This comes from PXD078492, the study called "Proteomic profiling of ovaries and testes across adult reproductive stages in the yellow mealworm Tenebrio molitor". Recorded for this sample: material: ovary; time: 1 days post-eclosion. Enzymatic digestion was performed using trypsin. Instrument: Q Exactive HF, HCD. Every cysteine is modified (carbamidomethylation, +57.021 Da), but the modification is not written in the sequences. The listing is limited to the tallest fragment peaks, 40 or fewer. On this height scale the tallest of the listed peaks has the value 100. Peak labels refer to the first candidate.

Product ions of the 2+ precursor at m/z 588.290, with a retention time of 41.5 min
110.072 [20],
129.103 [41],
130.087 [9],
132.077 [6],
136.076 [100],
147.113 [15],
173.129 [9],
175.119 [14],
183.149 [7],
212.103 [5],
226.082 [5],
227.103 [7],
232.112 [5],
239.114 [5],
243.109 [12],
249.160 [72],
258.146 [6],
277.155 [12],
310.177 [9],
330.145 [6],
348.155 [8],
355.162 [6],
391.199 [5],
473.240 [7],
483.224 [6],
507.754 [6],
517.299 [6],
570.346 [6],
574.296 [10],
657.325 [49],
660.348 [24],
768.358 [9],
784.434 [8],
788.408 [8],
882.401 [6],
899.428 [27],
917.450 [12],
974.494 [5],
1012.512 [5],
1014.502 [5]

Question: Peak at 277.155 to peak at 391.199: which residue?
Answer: They sit 114.044 apart, and that matches asparagine (N) (residue mass 114.043).

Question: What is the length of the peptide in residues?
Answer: The peptide is 9 residues long.

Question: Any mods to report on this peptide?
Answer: None.

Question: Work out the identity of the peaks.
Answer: 147.11 [y1 +K] | 310.18 [y2 +Y] | 473.24 [y3 +Y] | 657.33 [y5 +PS] | 899.43 [y7 +NQ] | 1012.51 [y8 +I] | 277.16 [b2 +YI] | 391.20 [b3 +N] | 129.10 [y1-H2O] | 130.09 [y1-NH3] | 768.36 [y6-NH3] | 882.40 [y7-NH3] | 249.16 [a2] | 243.11 [internal NQ] | 330.15 [internal PSY-H2O] | 348.16 [internal PSY] | 136.08 [imm(Y)]

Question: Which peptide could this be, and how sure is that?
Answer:
#1 YINQPSYYK, probability 0.99

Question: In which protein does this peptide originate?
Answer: Uncharacterized protein (GEV33_014427, A0A8J6H608), residues 40 to 48 (shared; other genes: 3).

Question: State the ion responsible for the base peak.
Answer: What appears at m/z 136.076 is imm(Y), namely the immonium ion of tyrosine.

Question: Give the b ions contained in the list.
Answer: b2 and b3.

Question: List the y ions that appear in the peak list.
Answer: y1, y2, y3, y5, y7 and y8.